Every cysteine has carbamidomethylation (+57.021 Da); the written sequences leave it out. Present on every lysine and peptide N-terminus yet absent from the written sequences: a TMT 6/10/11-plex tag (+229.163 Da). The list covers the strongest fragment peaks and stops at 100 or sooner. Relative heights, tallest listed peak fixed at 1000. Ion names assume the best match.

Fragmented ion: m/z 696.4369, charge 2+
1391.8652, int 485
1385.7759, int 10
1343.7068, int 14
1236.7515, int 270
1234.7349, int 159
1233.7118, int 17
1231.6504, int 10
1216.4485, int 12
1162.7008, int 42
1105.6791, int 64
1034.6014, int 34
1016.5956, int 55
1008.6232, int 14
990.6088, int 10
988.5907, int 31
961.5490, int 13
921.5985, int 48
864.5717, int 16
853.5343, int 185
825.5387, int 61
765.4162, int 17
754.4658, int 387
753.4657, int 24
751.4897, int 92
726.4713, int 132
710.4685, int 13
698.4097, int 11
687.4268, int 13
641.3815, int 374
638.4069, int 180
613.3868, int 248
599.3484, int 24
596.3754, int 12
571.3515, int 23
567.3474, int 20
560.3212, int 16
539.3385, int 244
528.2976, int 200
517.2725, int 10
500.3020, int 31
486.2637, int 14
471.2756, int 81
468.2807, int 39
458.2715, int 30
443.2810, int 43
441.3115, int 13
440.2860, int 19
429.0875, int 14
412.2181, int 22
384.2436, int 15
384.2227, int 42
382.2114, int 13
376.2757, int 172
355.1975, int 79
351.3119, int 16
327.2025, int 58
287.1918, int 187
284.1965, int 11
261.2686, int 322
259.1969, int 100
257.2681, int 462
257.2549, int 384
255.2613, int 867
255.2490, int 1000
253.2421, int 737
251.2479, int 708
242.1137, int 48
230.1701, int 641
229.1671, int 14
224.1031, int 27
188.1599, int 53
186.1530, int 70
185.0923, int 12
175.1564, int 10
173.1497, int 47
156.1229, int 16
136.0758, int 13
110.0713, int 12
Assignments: 136.0758 (Imm-Y), 224.1031 (int. PSG-H2O), 230.1701 (tag ion), 242.1137 (int. PSG), 259.1969 (a1+), 284.1965 (int. GLL), 287.1918 (b1+), 355.1975 (int. PSGL), 376.2757 (y1+), 384.2436 (b2+), 443.2810 (a3+), 468.2807 (int. PSGLL), 471.2756 (b3+), 500.3020 (a4+), 528.2976 (b4+), 539.3385 (y2+), 567.3474 (int. PSGLLV), 613.3868 (a5+), 638.4069 (y3+), 641.3815 (b5+), 687.4268 (p-H2O++), 726.4713 (a6+), 751.4897 (y4+), 754.4658 (b6+), 825.5387 (a7+), 853.5343 (b7+), 864.5717 (y5+), 921.5985 (y6+), 990.6088 (y7-H2O+), 1008.6232 (y7+), 1016.5956 (b8+), 1105.6791 (y8+), 1391.8652 (p+)
Top hit: GPSGLLVYK
Match probability: 99%
Mods: only the fixed ones
Precursor mass error: +0.2 ppm
Share of listed intensity explained: 43%
Observed mass: 1390.859 Da

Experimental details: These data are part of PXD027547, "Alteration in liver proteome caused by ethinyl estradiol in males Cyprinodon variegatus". The biological source of the sample is Cyprinodon variegatus. Conditions of this sample: run type: fraction series; material: liver; sex: male; TMT mix: 5 ethinyl estradiol 100 ng/L pools and 5 solvent control (DMSO) pools; time: 7 days exposure. Digestion was done with trypsin. Acquisition was done on LTQ Orbitrap Elite.